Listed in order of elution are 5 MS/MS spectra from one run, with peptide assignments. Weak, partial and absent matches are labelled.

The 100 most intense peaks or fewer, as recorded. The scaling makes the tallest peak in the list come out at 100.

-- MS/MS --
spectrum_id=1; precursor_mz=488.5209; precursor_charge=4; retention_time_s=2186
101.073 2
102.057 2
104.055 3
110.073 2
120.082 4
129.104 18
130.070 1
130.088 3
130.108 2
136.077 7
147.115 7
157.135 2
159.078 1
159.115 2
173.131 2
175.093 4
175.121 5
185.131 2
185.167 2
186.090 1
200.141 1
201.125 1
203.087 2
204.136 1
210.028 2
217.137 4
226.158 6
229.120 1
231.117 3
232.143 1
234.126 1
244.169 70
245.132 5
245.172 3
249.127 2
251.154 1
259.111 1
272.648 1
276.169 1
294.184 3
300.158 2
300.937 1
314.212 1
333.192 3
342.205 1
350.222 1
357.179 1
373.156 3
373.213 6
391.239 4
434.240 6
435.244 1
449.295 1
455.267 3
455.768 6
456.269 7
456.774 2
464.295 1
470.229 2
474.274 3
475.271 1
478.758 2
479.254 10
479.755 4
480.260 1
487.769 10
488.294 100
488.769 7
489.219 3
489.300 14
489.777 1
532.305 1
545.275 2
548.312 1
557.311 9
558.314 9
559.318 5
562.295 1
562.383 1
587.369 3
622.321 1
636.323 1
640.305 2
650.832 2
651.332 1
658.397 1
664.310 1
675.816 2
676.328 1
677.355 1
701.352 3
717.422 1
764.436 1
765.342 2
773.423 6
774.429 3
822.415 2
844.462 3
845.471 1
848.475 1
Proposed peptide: SVHGDVNLKIPAGTQTGTR
Assignment confidence: high, 90%
Error: +13.4 ppm; Residues the ladder does not order: S1-L8, K9-I10, P11-T14
Ions assigned:
- y1, 175.121
- y2, 276.169
- y3, 333.192
- y4, 434.240
- y5, 562.295
- b8, 822.415
- b10²⁺, 532.305
- y5-NH3, 545.275
- y5-H2O²⁺, 272.648
- a2, 159.115
- immonium Q, 101.073
- immonium H, 110.073
- y4+i, 435.244

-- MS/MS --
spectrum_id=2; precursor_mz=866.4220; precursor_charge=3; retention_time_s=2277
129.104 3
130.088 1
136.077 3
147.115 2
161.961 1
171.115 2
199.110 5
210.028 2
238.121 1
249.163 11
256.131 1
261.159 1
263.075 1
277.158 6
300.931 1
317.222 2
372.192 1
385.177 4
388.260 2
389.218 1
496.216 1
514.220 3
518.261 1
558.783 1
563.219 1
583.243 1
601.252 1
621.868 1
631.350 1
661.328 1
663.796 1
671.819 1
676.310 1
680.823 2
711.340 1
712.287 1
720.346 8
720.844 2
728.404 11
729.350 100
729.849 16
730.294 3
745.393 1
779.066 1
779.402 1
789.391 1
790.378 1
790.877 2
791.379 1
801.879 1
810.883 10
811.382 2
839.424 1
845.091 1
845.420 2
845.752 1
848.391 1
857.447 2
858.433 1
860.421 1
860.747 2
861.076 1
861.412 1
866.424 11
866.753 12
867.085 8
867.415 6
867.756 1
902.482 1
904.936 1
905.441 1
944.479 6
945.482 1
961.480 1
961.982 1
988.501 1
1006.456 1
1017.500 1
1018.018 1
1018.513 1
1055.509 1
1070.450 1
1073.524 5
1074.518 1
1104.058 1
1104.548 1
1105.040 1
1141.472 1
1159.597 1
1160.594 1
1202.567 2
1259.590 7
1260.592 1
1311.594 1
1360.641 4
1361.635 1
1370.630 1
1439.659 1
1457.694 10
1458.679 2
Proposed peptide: M(ox)DKGDIIIDGGNSNYKDNLEQNK
Assignment confidence: low, 60%
Lower-ranked matches: something unlisted (low, 40%)
Ions assigned:
- y1, 147.115
- y2, 261.159
- y3, 389.218
- y4, 518.261
- y5, 631.350
- y6, 745.393
- y7, 860.421
- y14²⁺, 790.877
- y15²⁺, 848.391
- y16²⁺, 904.936
- y17²⁺, 961.480
- y18²⁺, 1018.018
- y21³⁺, 779.066
- b2, 263.075
- b5, 563.219
- b6, 676.310
- b7, 789.391
- b8, 902.482
- b9, 1017.500
- y1-H2O, 129.104
- y1-NH3, 130.088
- y3-NH3, 372.192
- precursor-CH4SO³⁺, 845.091
- precursor³⁺, 866.424
- immonium Y, 136.077
- y21³⁺+i, 779.402
- y14²⁺+i, 791.379
- precursor-CH4SO³⁺+i, 845.420
- precursor-CH4SO³⁺+2i, 845.752
- precursor³⁺+i, 866.753
- precursor³⁺+2i, 867.085
- precursor³⁺+3i, 867.415
- y16²⁺+i, 905.441
- y17²⁺+i, 961.982
- y18²⁺+i, 1018.513

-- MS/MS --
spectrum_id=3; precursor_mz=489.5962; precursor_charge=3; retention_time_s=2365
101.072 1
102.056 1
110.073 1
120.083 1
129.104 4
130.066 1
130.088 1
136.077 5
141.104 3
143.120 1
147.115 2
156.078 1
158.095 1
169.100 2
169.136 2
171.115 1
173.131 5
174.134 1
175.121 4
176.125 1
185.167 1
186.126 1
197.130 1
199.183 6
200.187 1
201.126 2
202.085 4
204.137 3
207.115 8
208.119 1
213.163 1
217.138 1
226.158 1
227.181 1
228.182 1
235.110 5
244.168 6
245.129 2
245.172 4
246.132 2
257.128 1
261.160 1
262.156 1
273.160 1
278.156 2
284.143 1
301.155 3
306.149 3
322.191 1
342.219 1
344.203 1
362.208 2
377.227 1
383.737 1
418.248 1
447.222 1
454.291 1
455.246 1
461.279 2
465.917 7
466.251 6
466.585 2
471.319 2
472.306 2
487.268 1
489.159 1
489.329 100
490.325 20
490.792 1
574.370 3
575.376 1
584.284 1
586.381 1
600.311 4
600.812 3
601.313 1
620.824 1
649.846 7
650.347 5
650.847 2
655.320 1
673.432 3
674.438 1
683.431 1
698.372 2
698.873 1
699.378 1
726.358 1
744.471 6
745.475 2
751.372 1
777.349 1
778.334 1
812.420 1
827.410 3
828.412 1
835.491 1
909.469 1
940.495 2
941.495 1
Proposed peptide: APVGRPSPMSPWGK
Assignment confidence: very high, 99%
Error: +11.4 ppm; Residues the ladder does not order: G4-S10, P11-W12
Ions assigned:
- y1, 147.115
- y2, 204.137
- y4, 487.268
- y11²⁺, 600.311
- y12²⁺, 649.846
- y13²⁺, 698.372
- y13³⁺, 465.917
- b2, 169.100
- y1-H2O, 129.104
- y1-NH3, 130.088
- y2-H2O, 186.126
- a2, 141.104
- y13³⁺+i, 466.251
- y13³⁺+2i, 466.585
- y11²⁺+i, 600.812
- y11²⁺+2i, 601.313
- y12²⁺+i, 650.347
- y12²⁺+2i, 650.847
- y13²⁺+i, 698.873
- y13²⁺+2i, 699.378
Probable second peptide in the scan: LISNVITAAHNEGK/3 at m/z 489.61, with y4 447.222, y5 584.284, y6 655.320, y7 726.358, y8 827.410, y9 940.495

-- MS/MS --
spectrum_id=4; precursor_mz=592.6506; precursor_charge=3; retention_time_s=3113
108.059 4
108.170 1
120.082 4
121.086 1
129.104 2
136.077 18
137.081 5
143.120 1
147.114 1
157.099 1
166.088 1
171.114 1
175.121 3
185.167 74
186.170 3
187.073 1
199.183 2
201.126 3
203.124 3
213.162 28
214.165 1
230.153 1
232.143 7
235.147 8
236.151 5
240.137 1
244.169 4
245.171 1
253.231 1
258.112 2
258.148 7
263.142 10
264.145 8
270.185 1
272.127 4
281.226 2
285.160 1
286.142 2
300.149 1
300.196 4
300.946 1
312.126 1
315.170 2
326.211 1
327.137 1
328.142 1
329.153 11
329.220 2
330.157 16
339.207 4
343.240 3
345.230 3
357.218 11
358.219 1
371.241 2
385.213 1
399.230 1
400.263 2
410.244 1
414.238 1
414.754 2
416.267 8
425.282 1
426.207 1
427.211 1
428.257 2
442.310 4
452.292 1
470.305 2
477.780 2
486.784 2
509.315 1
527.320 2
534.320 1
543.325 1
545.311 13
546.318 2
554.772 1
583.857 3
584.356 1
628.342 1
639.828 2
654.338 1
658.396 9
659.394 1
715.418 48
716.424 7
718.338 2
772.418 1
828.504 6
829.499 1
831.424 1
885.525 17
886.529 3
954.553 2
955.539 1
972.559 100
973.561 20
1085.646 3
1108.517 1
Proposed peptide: VGDLLGINYLGTHTM(ox)R
Assignment confidence: high, 90%
Error: +14.8 ppm; Residues the ladder does not order: V1-G2, G6-I7, N8-Y9, G11-M15
Ions assigned:
- y1, 175.121
- y6, 718.338
- y7, 831.424
- y9²⁺, 554.772
- y11²⁺, 639.828
- b2, 157.099
- b3, 272.127
- b4, 385.213
- y6-CH4SO, 654.338
- a2, 129.104
- immonium Y, 136.077
- immonium Y+i, 137.081
Probable second peptide in the scan: VISGLGLEAIGR/2 at m/z 592.86, with b2 213.162, y2 232.143, b3 300.196, y3 345.230, b4 357.218, y4 416.267, b5 470.305, y5 545.311, y6 658.396, y7 715.418, y8 828.504, y9 885.525, y10 972.559, y11 1085.646

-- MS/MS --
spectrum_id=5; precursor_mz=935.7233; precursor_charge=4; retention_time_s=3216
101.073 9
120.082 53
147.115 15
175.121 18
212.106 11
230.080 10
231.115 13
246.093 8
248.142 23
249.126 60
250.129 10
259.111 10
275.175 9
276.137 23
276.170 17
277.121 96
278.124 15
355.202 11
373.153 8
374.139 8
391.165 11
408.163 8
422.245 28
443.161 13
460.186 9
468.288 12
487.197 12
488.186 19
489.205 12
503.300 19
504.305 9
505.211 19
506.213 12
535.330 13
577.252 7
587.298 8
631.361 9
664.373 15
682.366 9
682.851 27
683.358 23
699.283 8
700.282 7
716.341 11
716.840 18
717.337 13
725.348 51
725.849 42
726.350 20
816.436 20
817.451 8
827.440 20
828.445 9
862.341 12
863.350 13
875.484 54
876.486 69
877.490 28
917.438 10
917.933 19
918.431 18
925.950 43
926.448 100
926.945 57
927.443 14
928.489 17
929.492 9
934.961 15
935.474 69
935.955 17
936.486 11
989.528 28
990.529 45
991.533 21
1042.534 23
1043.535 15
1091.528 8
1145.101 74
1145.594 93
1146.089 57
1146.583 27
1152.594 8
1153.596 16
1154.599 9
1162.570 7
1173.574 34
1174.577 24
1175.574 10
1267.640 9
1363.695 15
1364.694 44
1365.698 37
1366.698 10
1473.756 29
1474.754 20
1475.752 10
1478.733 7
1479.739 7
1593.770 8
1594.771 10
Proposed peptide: FTQAGSEVSALLGRM(ox)PSAVGYQPTLATEMGQLQER
Assignment confidence: low, 60%
Lower-ranked matches: something unlisted (low, 40%)
Ions assigned:
- y1, 175.121
- y10, 1162.570
- y13, 1473.756
- b2, 249.126
- b2-H2O, 231.115
- b23-H2O²⁺, 1173.574
- immonium Q, 101.073
- immonium F, 120.082
- b2+i, 250.129
- y13+i, 1474.754
- y13+2i, 1475.752
Probable second peptide in the scan: QFDNPNYNPFQNLTR/2 at m/z 934.45, with b2 276.137, y2 276.170, b3 391.165, y4 503.300, b4 505.211, y5 631.361, y7 875.484, y8 989.528, y9 1152.594, y11 1363.695

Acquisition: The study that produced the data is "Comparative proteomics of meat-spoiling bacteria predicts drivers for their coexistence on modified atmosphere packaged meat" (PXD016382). The sample: material: bacterial cells; medium: meat simulation medium; time: exponential growth phase. For digestion, trypsin was used. Fragmentation by HCD; spectra measured on Q Exactive HF-X.